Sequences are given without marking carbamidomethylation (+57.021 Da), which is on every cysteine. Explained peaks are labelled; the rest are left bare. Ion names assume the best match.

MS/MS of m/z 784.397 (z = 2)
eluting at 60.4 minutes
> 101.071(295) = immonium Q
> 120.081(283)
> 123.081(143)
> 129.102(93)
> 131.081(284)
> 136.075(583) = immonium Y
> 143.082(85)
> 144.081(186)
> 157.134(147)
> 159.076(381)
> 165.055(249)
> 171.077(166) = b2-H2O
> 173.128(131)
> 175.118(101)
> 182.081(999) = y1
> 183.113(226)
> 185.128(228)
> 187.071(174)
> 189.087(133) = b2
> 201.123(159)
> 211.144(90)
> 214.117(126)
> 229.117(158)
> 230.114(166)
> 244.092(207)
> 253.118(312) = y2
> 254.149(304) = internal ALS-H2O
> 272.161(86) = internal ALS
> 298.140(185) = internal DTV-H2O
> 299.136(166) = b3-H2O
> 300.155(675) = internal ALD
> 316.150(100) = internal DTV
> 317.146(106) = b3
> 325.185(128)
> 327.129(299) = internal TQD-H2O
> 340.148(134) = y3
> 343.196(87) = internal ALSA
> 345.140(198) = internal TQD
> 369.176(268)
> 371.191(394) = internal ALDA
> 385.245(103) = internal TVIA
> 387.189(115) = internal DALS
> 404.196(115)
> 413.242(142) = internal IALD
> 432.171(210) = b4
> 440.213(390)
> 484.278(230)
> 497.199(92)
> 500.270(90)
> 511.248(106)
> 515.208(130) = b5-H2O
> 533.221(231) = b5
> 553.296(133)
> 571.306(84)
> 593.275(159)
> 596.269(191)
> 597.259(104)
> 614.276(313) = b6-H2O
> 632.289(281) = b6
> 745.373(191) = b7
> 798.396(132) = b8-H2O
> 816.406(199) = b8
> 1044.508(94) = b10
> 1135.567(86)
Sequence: STQDTVIALDALSAY, probability 0.99
Mods: none; Chemical formula: C68H110N16O26; Theoretical neutral mass: 1566.7777 Da; Explained intensity: 56%; Backbone bonds with an ion: 11 of 14; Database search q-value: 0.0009

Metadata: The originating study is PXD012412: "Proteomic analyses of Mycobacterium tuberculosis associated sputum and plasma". The study's record names Mycobacterium tuberculosis and Homo sapiens. Sample conditions: material: blood plasma; extract: FASP tryptic digest. The enzyme used for digestion was trypsin. Acquired on Q Exactive with HCD.